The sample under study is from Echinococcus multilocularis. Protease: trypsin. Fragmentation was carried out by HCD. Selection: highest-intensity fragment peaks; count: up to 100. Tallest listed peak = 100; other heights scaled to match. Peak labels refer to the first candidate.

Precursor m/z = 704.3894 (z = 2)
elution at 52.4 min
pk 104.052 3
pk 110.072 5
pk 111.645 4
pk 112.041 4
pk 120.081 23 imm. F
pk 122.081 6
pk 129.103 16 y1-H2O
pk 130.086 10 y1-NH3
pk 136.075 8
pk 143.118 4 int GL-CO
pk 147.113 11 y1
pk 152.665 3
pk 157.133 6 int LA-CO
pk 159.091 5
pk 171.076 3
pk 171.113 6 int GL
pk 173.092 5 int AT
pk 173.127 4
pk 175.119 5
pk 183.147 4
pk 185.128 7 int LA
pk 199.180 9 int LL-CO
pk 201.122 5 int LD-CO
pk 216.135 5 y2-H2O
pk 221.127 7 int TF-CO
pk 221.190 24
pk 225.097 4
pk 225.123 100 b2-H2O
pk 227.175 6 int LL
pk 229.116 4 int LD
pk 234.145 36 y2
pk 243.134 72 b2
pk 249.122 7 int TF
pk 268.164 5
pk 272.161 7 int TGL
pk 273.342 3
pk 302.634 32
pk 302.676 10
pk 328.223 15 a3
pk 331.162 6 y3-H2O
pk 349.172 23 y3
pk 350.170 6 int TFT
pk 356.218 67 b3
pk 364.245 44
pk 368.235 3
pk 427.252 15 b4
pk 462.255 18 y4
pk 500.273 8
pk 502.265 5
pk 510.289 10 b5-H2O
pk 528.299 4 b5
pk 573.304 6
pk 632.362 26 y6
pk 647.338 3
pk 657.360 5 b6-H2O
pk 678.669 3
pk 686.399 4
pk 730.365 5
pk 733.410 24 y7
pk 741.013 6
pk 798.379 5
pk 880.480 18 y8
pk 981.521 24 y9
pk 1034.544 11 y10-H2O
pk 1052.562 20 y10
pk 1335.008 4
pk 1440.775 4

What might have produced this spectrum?
[Acetyl]-SLLATFTGLLDSK - 99%

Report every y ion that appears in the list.
y1, y2, y3, y4, y6, y7, y8, y9 and y10.

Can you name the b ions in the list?
b2, b3, b4 and b5.

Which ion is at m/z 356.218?
The ion at m/z 356.218 is b3, corresponding to the first 3 residues (SLL), charge 1+.